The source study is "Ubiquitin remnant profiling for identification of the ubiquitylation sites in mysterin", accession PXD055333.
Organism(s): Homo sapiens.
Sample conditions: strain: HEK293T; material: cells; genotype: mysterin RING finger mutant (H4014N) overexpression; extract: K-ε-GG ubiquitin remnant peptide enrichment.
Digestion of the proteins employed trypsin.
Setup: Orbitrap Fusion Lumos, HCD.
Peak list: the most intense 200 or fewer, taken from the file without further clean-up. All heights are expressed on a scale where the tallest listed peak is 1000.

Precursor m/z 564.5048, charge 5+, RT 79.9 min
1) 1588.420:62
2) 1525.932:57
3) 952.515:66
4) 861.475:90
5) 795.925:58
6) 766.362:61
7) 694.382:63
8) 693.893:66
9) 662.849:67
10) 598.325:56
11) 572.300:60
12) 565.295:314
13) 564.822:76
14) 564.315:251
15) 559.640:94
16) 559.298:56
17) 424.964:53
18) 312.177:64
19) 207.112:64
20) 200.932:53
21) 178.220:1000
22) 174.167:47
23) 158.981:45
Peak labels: 312.177 (y2), 861.475 (y6), 572.300 (b4), 693.893 (y11-NH3++)
Top hit: K[GG]LSELSNSQQSVQTLSLWLIHHR
Assignment confidence: uncertain, 60%
Measured neutral mass: 2817.488 Da